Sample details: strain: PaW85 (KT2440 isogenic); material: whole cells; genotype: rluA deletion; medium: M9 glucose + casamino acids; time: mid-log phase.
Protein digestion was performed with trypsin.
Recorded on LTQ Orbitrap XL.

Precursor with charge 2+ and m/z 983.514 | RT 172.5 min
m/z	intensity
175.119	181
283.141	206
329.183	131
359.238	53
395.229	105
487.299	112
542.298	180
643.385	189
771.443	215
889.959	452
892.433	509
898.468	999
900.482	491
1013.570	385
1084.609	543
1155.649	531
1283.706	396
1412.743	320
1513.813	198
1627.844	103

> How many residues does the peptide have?
It has 19 residues.

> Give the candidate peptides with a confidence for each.
GLPANTEQAALEQGVQALR
Confidence in the match: good
Runners-up: none

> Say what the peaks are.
[(175.119, "y1"), (283.141, "PAN internal"), (359.238, "y3"), (487.299, "y4"), (643.385, "y6"), (771.443, "y7"), (889.959, "y17-17^2+"), (898.468, "y17^2+"), (900.482, "y8"), (1013.570, "y9"), (1084.609, "y10"), (1155.649, "y11"), (1283.706, "y12"), (1412.743, "y13"), (1513.813, "y14"), (1627.844, "y15")]

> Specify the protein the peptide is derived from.
Cytochrome c family protein (PP_0180, Q88RF0), residues 80 to 98.

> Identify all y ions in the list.
y1, y3, y4, y6, y7, y8, y9, y10, y11, y12, y13, y14, y15 and y17.